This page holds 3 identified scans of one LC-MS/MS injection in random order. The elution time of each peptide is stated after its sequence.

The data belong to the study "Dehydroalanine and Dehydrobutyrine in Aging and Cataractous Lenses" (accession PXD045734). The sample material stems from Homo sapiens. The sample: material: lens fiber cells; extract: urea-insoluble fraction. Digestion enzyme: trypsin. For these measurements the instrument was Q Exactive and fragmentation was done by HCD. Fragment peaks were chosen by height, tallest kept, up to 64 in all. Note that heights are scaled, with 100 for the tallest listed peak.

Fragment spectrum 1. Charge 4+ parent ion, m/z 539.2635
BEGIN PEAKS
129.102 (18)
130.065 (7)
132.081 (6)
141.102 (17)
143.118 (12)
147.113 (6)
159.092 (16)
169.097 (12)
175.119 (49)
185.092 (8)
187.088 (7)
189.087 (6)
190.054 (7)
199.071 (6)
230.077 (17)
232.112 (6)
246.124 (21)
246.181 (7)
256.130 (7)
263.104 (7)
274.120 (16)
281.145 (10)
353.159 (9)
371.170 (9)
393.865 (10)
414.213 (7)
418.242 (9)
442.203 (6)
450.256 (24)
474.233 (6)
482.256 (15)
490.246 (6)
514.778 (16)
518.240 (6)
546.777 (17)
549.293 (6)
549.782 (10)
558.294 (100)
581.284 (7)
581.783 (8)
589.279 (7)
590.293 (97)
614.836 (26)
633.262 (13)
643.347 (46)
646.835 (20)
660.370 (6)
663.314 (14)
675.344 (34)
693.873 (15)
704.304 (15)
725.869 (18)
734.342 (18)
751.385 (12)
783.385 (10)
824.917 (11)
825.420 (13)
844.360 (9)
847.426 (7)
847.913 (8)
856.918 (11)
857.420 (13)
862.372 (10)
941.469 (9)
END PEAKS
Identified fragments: 175.119 = y1 +R, 418.242 = y3 +KD, 660.370 = y5 +LE, 482.256 = y7++ +M[Oxidation]R, 546.777 = y8++ +E, 590.293 = y9++ +S, 393.865 = y9+++, 646.835 = y10++ +L, 675.344 = y11++ +G, 725.869 = y12++ +T, 783.385 = y13++ +D, 856.918 = y14++ +F, 169.097 = b2 +AP, 256.130 = b3 +S, 589.279 = b5 +WF, 704.304 = b6 +D, 862.372 = b8 +TG, 643.347 = y5-NH3, 450.256 = y7-CH4SO++, 514.778 = y8-CH4SO++, 558.294 = y9-CH4SO++, 581.284 = y9-H2O++, 581.783 = y9-NH3++, 614.836 = y10-CH4SO++, 693.873 = y12-CH4SO++, 751.385 = y13-CH4SO++, 824.917 = y14-CH4SO++, 847.913 = y14-H2O++, 844.360 = b8-H2O, 141.102 = a2, 185.092 = int. PS, 246.124 = int. SW-CO, 263.104 = int. FD, 274.120 = int. SW, 353.159 = int. PSW-H2O, 371.170 = int. PSW, 518.240 = int. PSWF, 159.092 = Imm-W, 825.420 = y14-CH4SO++ isotope, 857.420 = y14++ isotope
Call: APSWFDTGLSEM[Oxidation]RLEKDR
Match confidence: confident, 99%
Retention time: 35.6 min

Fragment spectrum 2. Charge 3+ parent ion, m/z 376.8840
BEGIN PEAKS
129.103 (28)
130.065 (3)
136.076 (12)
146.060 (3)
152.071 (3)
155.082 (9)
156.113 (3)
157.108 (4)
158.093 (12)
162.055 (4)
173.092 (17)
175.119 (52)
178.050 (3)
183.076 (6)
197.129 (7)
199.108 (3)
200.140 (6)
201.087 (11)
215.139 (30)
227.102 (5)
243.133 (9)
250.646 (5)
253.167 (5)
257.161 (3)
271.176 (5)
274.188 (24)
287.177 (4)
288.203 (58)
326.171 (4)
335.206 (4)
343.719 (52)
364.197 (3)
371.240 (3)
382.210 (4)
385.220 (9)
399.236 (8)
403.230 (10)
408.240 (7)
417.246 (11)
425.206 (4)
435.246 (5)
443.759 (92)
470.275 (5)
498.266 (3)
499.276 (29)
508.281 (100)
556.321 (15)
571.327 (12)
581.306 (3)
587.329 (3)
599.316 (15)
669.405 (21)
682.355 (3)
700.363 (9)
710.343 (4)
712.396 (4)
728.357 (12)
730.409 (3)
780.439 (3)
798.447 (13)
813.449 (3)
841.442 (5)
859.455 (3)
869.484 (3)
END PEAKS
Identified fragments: 175.119 = y1 +R, 288.203 = y2 +I, 417.246 = y3 +E, 287.177 = y4++ +R, 343.719 = y5++ +L, 408.240 = y6++ +E, 443.759 = y7++ +A, 508.281 = y8++ +E, 243.133 = b2 +LE, 712.396 = b6, 841.442 = b7 +E, 157.108 = y1-H2O, 158.093 = y1-NH3, 271.176 = y2-NH3, 399.236 = y3-H2O, 556.321 = y4-NH3, 669.405 = y5-NH3, 335.206 = y5-NH3++, 798.447 = y6-NH3, 869.484 = y7-NH3, 435.246 = y7-NH3++, 499.276 = y8-H2O++, 425.206 = b4-H2O, 215.139 = a2, 813.449 = a7, 173.092 = int. EA-CO, 183.076 = int. EA-H2O, 201.087 = int. EA, 470.275 = int. AELR
Call: LEAELREIR
Match confidence: confident, 99%
Retention time: 26.7 min

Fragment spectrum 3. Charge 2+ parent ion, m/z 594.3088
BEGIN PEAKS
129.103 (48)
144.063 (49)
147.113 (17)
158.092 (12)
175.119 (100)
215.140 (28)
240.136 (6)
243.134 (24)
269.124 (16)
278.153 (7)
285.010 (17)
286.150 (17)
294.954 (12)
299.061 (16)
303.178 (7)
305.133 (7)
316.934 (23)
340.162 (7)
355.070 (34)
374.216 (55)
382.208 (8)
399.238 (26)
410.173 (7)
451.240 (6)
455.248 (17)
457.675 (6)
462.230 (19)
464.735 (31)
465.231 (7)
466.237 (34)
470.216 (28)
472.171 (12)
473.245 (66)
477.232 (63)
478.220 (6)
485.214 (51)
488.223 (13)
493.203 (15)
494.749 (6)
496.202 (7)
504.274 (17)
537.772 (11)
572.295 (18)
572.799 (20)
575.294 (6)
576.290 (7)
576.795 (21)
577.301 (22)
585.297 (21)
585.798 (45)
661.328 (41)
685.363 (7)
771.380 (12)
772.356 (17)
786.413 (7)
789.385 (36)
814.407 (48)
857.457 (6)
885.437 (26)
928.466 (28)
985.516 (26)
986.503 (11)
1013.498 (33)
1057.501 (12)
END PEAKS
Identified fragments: 175.119 = y1 +R, 303.178 = y2 +Q, 374.216 = y3 +A, 661.328 = y6 +GTE, 789.385 = y7 +Q, 473.245 = y8++ +R, 537.772 = y9++ +E, 243.134 = b2 +LE, 399.238 = b3 +R, 685.363 = b6 +QGT, 814.407 = b7 +E, 885.437 = b8 +A, 1013.498 = b9 +Q, 158.092 = y1-NH3, 286.150 = y2-NH3, 771.380 = y7-H2O, 772.356 = y7-NH3, 928.466 = y8-NH3, 464.735 = y8-NH3++, 1057.501 = y9-NH3, 382.208 = b3-NH3, 215.140 = a2, 786.413 = a7, 585.798 = parent-NH3++
Call: LERQGTEAQR
Match confidence: confident, 99%
Retention time: 11.8 min